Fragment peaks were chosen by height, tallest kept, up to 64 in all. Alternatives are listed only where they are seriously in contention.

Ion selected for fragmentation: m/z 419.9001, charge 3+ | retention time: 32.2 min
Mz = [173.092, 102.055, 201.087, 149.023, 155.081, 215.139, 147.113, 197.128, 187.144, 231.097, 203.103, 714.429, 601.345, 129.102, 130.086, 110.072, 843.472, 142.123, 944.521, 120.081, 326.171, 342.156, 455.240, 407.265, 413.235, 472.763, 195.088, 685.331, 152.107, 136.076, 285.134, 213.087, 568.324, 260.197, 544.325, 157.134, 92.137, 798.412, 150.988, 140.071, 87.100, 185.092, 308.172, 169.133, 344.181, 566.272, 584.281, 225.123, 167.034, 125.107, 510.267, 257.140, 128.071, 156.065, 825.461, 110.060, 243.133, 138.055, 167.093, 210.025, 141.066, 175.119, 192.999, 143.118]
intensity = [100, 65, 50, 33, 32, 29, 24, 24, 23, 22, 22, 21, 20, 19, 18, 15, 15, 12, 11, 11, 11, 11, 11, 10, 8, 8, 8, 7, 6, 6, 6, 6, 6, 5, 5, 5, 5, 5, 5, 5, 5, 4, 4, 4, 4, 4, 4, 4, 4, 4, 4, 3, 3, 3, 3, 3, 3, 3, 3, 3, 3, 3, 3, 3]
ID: AELTELGHFLK
Confidence in the match: high, 99%
Competing matches: none found
Modifications: none; Formula: C58H92N14O17; Precursor mass error: +1.6 ppm; Explained intensity: 76%; Cleavages seen: 9 of 10; Protein: Pyruvate formate-lyase-activating enzyme (pflA, C7G8P0); Species: Roseburia intestinalis; Measured neutral mass: 1256.678 Da; Order taken from the database: A1-E2
Interpreted peaks:
a2	173.092
imm(E)	102.055
b2	201.087
int LT	215.139
y1	147.113
int LT-H2O	197.128
int LT-CO	187.144
int TE	231.097
int TE-CO	203.103
y6	714.429
y5	601.345
y1-H2O	129.102
y1-NH3	130.086
imm(H)	110.072
y7	843.472
y8	944.521
imm(F)	120.081
int ELT-H2O	326.171
int GHF	342.156
int LGHF	455.240
y3	407.265
y7-H2O 2+	413.235
y8 2+	472.763
int GH	195.088
int HF	285.134
int TE-H2O	213.087
y2	260.197
y4	544.325
int LGH	308.172
int ELT	344.181
int EL-H2O	225.123
int HF-CO	257.140
y7-H2O	825.461
int EL	243.133
int GH-CO	167.093

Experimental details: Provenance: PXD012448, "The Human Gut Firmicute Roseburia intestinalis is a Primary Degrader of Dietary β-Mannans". Taxonomy: Roseburia intestinalis L1-82. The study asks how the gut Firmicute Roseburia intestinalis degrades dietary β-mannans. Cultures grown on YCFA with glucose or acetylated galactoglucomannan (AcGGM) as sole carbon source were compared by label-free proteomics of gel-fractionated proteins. The sample: strain: L1-82; genome: PRJNA30005; medium: YCFA with 0.5% acetylated galactoglucomannan; time: mid-exponential phase. The proteins were cleaved with trypsin. Note that the data were acquired on Q Exactive with HCD fragmentation.